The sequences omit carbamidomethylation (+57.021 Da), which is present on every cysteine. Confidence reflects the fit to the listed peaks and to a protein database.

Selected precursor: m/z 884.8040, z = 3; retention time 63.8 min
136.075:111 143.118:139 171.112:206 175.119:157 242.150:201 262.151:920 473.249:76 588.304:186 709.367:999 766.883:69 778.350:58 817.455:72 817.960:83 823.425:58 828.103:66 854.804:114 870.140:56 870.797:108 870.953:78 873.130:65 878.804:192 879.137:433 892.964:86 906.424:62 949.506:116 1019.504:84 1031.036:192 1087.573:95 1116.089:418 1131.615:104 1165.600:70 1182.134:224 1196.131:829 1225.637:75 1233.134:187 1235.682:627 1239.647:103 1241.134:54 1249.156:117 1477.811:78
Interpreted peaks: 175.119 -> y1, 262.151 -> y2, 778.350 -> y6, 906.424 -> y7, 1019.504 -> y8, 588.304 -> y9++, 709.367 -> y11++, 766.883 -> y12++, 823.425 -> y13++, 828.103 -> y20+++, 171.112 -> b2, 242.150 -> b3, 1235.682 -> b11, 1477.811 -> b13, 817.455 -> b14++, 1131.615 -> b19++, 1196.131 -> b20++, 1239.647 -> b21++, 892.964 -> y14-NH3++, 949.506 -> y15-NH3++, 1031.036 -> y16-NH3++, 1087.573 -> y17-NH3++, 1116.089 -> y18-NH3++, 1233.134 -> y20-NH3++, 143.118 -> a2, 878.804 -> p-H2O+++, 879.137 -> p-NH3+++, 136.075 -> imm Y, 817.960 -> b14++ M+1
Match: GLAYGLYLRIDLERLQCLNESR
Certainty: almost certain
Formula: C116H190N34O35S; From protein: PITH domain-containing protein 1 (PITHD1, Q9GZP4); Location: 26-47; Neutral mass: 2651.390 Da; Order not shown by the fragments: G1-L2, Y4-R9, L12-E13, C17-N19

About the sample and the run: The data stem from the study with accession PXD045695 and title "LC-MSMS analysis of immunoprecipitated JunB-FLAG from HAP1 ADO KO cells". In terms of species, the sample is from Homo sapiens. Experimental condition: strain: HAP1; material: cells; genotype: ADO knockout, transfected with JUNB-FLAG plasmid; health: chronic myelogenous leukemia derived cell line; treatment: non-targeting control siRNA; dose: 25 nM siRNA; medium: IMDM; extract: JUNB-FLAG immunoprecipitation (Flag-Trap), Arg-C digest. Peptides were fragmented with HCD and the spectra were recorded on Orbitrap Eclipse.